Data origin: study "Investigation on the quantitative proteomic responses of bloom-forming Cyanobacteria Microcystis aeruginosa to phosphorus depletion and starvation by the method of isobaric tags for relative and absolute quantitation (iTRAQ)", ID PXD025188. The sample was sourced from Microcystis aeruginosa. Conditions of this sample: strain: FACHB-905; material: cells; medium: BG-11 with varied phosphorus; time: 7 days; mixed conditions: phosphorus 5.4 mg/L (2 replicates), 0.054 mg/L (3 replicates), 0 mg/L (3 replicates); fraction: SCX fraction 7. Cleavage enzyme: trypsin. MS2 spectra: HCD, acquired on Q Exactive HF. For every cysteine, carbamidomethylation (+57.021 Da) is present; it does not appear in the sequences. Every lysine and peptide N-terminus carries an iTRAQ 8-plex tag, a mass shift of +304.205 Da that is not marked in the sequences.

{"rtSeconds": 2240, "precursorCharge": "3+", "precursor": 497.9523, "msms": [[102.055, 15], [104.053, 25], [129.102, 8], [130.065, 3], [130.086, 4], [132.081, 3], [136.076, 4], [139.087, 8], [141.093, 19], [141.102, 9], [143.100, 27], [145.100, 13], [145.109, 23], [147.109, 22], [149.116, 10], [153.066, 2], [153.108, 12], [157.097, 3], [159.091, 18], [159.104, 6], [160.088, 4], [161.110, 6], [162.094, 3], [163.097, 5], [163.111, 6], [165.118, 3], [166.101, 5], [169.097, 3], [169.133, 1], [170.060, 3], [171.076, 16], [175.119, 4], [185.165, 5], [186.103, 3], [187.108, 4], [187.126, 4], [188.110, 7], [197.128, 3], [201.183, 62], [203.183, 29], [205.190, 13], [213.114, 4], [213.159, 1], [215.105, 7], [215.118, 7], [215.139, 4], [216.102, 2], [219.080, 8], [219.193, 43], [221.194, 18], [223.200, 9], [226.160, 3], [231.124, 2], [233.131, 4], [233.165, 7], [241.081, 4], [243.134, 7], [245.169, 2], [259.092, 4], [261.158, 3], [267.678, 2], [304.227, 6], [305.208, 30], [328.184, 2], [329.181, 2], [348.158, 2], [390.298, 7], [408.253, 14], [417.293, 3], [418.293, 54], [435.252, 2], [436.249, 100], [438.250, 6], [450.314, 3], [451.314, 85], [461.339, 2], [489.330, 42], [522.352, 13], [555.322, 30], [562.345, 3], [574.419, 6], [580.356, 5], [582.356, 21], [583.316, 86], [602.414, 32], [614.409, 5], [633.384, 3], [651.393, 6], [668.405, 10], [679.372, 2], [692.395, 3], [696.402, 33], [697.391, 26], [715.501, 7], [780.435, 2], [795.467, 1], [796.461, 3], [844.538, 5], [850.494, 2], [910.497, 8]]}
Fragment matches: y1 +K = 451.31, y1 2+ = 226.16, y2 +M = 582.36, y3 +D = 697.39, y4 +V = 796.46, b1 +M = 436.25, b2 +F = 583.32, b3 +L = 696.40, b4 +V = 795.47, b5 +D = 910.50, y3-H2O = 679.37, a1 = 408.25, a2 = 555.32, a3 = 668.41, int. LVD = 328.18, M immonium = 104.05, intact tag = 305.21
Proposed sequence: MFLVDMK
Confidence: 99%
PTMs: only the fixed ones; Elemental formula: C54[13C]14H114N14[15N]2O16S2; Precursor mass error: -6.7 ppm; Backbone bonds with an ion: 6 of 6; Protein match: NADH-dependent glutamate synthase large subunit (gltB, B0JQB9); Position in protein: 411-417; Neutral mass: 1490.835 Da; Order taken from the database: none